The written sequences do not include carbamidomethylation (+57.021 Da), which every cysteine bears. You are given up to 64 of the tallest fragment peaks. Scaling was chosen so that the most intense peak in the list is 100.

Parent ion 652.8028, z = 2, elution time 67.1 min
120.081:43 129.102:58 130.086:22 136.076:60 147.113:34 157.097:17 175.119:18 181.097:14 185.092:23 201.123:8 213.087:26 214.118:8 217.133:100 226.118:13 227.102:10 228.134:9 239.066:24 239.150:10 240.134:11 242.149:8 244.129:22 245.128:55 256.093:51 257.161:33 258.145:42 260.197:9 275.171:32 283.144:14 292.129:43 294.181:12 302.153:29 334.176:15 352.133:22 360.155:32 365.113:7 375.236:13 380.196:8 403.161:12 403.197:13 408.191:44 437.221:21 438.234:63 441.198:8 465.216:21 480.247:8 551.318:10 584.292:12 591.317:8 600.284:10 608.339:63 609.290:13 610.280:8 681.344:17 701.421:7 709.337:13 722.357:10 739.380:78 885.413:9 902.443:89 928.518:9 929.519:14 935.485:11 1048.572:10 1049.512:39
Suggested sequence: (carb)-DPFYMGLYQK
Chance of being right: 99%
Alternative assignments: none in contention
PTMs: carbamylation on the N-terminus; Molecular formula: C61H85N13O17S; Monoisotopic mass: 1303.5907 Da; Mass error: +0.3 ppm; Protein: NAD-dependent malic enzyme, mitochondrial (ME2, P23368); Residues: 215-224; Species: Homo sapiens; Observed mass: 1303.591 Da; Stretches of unproven order: D1-P2
Ions assigned: 120.081 is imm. F; 129.102 is y1-H2O; 130.086 is y1-NH3; 136.076 is imm. Y; 147.113 is y1; 217.133 is PF-CO internal; 245.128 is PF internal; 256.093 is b2; 257.161 is y2-H2O; 258.145 is y2-NH3; 275.171 is y2; 292.129 is YQ internal; 302.153 is MGL internal; 334.176 is GLY internal; 352.133 is YMG internal; 403.161 is b3; 408.191 is PFY internal; 438.234 is y3; 465.216 is YMGL internal; 551.318 is y4; 591.317 is y5-NH3; 608.339 is y5; 709.337 is PFYMGL internal; 722.357 is y6-NH3; 739.380 is y6; 885.413 is y7-NH3; 902.443 is y7; 1049.512 is y8

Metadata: Taxonomy: Homo sapiens. The sample: clinical group: histologically normal; time: adult; material: CD4+ T cells; extract: basic reversed-phase peptide fractionation; method: basic reversed-phase fractionation, LTQ Orbitrap Elite; fraction: 22. The enzyme used for digestion was trypsin. Fragmentation type: HCD.